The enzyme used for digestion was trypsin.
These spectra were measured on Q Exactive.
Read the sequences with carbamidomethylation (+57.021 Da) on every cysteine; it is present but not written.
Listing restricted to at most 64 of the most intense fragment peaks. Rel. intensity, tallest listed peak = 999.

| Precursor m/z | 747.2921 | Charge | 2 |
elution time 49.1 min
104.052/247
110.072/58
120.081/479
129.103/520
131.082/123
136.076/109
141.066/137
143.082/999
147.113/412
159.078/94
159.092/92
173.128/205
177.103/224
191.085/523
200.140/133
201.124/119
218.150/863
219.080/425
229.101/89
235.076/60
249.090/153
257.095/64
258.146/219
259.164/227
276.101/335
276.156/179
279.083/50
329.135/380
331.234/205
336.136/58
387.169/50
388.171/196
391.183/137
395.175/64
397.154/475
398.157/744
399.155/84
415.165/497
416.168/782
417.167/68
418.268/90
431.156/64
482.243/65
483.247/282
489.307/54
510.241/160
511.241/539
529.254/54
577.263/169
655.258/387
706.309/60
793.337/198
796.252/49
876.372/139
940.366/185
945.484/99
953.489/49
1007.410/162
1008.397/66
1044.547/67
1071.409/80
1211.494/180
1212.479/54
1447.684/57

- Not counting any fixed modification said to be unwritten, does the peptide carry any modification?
  Yes, the peptide carries oxidation on M6.

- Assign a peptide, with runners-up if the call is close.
  - SMGFMM(+15.99)SEWDEK [95%]

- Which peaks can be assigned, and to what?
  [(147.113, "y1 +K"), (276.156, "y2 +E"), (391.183, "y3 +D"), (577.263, "y4 +W"), (706.309, "y5 +E"), (793.337, "y6 +S"), (940.366, "y7 +M(+15.99)"), (1071.409, "y8 +M"), (219.080, "b2 +SM"), (276.101, "b3 +G"), (129.103, "y1-H2O"), (258.146, "y2-H2O"), (388.171, "y6-H2O^2"), (876.372, "y7-CH4SO"), (1007.410, "y8-CH4SO"), (191.085, "a2"), (336.136, "internal MGF"), (431.156, "internal EWD"), (104.052, "immonium M"), (120.081, "immonium F"), (159.092, "immonium W")]

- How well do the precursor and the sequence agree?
  Error +1.6 ppm vs. calculated m/z 747.2909.

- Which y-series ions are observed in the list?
  y1, y2, y3, y4, y5, y6, y7 and y8.

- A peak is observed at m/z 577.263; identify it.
  m/z 577.263 is identified as y4, representing the last 4 residues (WDEK), charge 1+.

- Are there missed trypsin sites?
  Zero.